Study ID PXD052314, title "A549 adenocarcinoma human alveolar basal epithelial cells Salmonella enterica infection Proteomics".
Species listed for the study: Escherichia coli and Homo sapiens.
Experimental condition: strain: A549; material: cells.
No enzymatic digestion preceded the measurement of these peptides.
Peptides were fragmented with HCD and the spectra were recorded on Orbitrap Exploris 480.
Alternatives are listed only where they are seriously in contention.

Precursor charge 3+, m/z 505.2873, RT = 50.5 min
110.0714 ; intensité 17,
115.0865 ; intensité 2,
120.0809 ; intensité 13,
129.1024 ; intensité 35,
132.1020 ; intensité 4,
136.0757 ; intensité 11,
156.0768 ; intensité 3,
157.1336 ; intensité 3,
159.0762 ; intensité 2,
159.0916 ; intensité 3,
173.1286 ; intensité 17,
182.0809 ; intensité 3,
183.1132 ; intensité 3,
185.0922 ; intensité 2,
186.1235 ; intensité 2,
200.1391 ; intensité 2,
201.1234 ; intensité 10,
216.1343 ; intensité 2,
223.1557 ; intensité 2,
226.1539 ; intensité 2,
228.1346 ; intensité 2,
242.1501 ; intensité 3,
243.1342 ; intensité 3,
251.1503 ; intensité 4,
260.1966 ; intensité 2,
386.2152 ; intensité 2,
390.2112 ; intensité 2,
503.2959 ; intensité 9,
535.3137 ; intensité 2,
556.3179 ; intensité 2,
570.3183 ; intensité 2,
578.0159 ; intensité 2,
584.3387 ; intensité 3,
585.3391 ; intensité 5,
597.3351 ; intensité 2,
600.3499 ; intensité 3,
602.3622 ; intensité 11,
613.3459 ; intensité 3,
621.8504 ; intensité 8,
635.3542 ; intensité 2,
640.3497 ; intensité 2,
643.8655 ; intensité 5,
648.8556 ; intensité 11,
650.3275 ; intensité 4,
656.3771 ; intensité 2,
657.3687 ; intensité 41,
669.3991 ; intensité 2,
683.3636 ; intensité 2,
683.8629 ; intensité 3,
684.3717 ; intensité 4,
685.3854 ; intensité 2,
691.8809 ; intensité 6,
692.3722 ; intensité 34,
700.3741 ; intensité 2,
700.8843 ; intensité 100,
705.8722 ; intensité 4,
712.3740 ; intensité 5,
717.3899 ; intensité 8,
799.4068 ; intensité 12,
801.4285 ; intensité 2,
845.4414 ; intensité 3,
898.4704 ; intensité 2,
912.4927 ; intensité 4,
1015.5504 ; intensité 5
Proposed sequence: ISAARGLQDVLRTN
Certainty: 0.99
Molecular formula: C63H112N22O21; Bond coverage: 10 of 13; From protein: T-complex protein 1 subunit zeta (CCT6A, P40227); Order taken from the database: A4-R5, R12-N14
Explained peaks:
110.0714 ; intensité 17 <none>,
115.0865 ; intensité 2 <none>,
120.0809 ; intensité 13 <none>,
129.1024 ; intensité 35 <none>,
132.1020 ; intensité 4 <none>,
136.0757 ; intensité 11 <none>,
156.0768 ; intensité 3 <none>,
157.1336 ; intensité 3 <none>,
159.0762 ; intensité 2 <int(SA)>,
159.0916 ; intensité 3 <none>,
173.1286 ; intensité 17 <a2>,
182.0809 ; intensité 3 <none>,
183.1132 ; intensité 3 <b2-H2O>,
185.0922 ; intensité 2 <none>,
186.1235 ; intensité 2 <none>,
200.1391 ; intensité 2 <none>,
201.1234 ; intensité 10 <b2>,
216.1343 ; intensité 2 <none>,
223.1557 ; intensité 2 <none>,
226.1539 ; intensité 2 <none>,
228.1346 ; intensité 2 <none>,
242.1501 ; intensité 3 <int(LQ)>,
243.1342 ; intensité 3 <none>,
251.1503 ; intensité 4 <none>,
260.1966 ; intensité 2 <none>,
386.2152 ; intensité 2 <int(SAAR)>,
390.2112 ; intensité 2 <y3>,
503.2959 ; intensité 9 <y4>,
535.3137 ; intensité 2 <none>,
556.3179 ; intensité 2 <b6>,
570.3183 ; intensité 2 <none>,
578.0159 ; intensité 2 <none>,
584.3387 ; intensité 3 <none>,
585.3391 ; intensité 5 <y5-NH3>,
597.3351 ; intensité 2 <none>,
600.3499 ; intensité 3 <none>,
602.3622 ; intensité 11 <y5>,
613.3459 ; intensité 3 <y11-NH3++>,
621.8504 ; intensité 8 <y11++>,
635.3542 ; intensité 2 <none>,
640.3497 ; intensité 2 <none>,
643.8655 ; intensité 5 <none>,
648.8556 ; intensité 11 <y12-NH3++>,
650.3275 ; intensité 4 <none>,
656.3771 ; intensité 2 <none>,
657.3687 ; intensité 41 <y12++>,
669.3991 ; intensité 2 <b7>,
683.3636 ; intensité 2 <none>,
683.8629 ; intensité 3 <none>,
684.3717 ; intensité 4 <none>,
685.3854 ; intensité 2 <none>,
691.8809 ; intensité 6 <y13-H2O++>,
692.3722 ; intensité 34 <y13-NH3++>,
700.3741 ; intensité 2 <y6-NH3>,
700.8843 ; intensité 100 <y13++>,
705.8722 ; intensité 4 <none>,
712.3740 ; intensité 5 <none>,
717.3899 ; intensité 8 <y6>,
799.4068 ; intensité 12 <none>,
801.4285 ; intensité 2 <none>,
845.4414 ; intensité 3 <y7>,
898.4704 ; intensité 2 <none>,
912.4927 ; intensité 4 <b9>,
1015.5504 ; intensité 5 <y9>